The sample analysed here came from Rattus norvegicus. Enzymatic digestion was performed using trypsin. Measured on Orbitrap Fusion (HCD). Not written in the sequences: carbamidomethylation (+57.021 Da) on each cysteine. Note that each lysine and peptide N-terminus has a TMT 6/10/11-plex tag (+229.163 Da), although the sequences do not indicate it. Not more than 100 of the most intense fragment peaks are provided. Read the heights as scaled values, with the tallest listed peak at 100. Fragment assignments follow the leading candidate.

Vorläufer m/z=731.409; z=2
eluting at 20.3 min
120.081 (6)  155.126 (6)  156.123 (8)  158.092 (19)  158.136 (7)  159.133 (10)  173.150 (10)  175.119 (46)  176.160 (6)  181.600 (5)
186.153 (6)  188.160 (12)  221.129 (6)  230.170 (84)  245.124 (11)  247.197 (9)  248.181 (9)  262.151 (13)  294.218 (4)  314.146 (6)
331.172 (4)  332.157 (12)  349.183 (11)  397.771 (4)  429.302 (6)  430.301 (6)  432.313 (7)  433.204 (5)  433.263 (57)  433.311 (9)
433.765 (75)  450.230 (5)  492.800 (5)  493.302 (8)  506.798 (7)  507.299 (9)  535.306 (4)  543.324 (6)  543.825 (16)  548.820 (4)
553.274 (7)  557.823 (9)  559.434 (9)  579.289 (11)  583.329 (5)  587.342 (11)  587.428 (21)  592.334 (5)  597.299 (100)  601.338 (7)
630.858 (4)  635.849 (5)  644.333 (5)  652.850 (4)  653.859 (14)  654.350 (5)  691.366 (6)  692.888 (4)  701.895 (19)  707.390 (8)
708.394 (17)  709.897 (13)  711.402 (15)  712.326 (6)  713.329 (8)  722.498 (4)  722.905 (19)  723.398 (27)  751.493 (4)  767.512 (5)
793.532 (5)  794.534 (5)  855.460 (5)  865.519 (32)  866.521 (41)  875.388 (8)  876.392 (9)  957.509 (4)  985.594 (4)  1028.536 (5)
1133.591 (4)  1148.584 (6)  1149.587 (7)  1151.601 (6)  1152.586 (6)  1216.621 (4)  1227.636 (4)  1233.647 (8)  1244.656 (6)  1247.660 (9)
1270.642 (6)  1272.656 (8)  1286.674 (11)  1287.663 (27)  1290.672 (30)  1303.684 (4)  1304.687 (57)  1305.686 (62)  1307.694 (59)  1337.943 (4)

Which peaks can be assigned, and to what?
175.119,y1
262.151,y2
349.183,y3
450.230,y4
597.299,y5
712.326,y6
875.388,y7
587.428,b1
865.519,b3
506.798,b4++
158.092,y1-NH3
245.124,y2-NH3
331.172,y3-H2O
332.157,y3-NH3
433.204,y4-NH3
579.289,y5-H2O
559.434,a1
722.498,a2
120.081,immonium F
230.170,tag ion
507.299,b4++ 13C

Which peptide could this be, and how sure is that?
{"KYDFTSSR": "very strong"}

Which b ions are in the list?
b1, b3 and b4.

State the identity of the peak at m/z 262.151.
m/z 262.151, ion y2, the last 2 residues (SR), charge 1+.